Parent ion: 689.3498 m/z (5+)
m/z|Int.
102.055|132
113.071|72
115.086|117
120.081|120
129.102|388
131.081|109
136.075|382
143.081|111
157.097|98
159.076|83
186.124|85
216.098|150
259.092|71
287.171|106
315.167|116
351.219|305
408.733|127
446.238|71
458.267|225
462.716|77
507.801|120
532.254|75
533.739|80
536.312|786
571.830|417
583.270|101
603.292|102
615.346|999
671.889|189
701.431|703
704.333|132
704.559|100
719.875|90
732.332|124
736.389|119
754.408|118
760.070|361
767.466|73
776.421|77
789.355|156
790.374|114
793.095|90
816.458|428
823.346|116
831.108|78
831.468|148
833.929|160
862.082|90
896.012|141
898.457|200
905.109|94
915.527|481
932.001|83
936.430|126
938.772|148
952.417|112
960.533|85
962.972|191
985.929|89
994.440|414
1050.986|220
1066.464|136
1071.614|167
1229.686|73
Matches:
  GMKNTAEGYNVATDKYEDLLSAGVVDPTKVTR (0.99)
Molecular formula: C148H240N40O52S
Calculated monoisotopic mass: 3441.7086 Da
Precursor mass error: +1.2 ppm
Bond coverage: 18 of 31
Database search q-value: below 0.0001
From protein: Chaperonin GroEL (groEL, B2UKV8)
Residues: 469-500
Precursor neutral mass: 3441.713 Da
Labelled peaks: 701.43 -> y6, 351.22 -> y6^2+, 816.46 -> y7, 408.73 -> y7^2+, 915.53 -> y8, 458.27 -> y8^2+, 507.80 -> y9^2+, 1071.61 -> y10, 536.31 -> y10^2+, 571.83 -> y11^2+, 1229.69 -> y12, 615.35 -> y12^2+, 671.89 -> y13^2+, 932.00 -> y17^2+, 736.39 -> y20^3+, 760.07 -> y21^3+, 793.10 -> y22^3+, 831.11 -> y23^3+, 532.25 -> b5, 603.29 -> b6, 732.33 -> b7, 789.36 -> b8, 952.42 -> b9, 1066.46 -> b10, 533.74 -> b10^2+, 583.27 -> b11^2+, 994.44 -> b18^2+, 1050.99 -> b19^2+, 985.93 -> b18-NH3^2+, 129.10 -> internal GV-CO, 131.08 -> internal SA-CO, 157.10 -> internal GV, 159.08 -> internal SA, 216.10 -> internal NT, 315.17 -> internal SAGV, 102.06 -> imm. E, 136.08 -> imm. Y

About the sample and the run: Sample from Akkermansia muciniphila ATCC BAA-835. Recorded for this sample: strain: MucT (ATCC BAA-835); material: cells; medium: basal medium; treatment: vehicle control; time: 21 h. The protease used was trypsin. Acquisition: HCD on Orbitrap Exploris 480.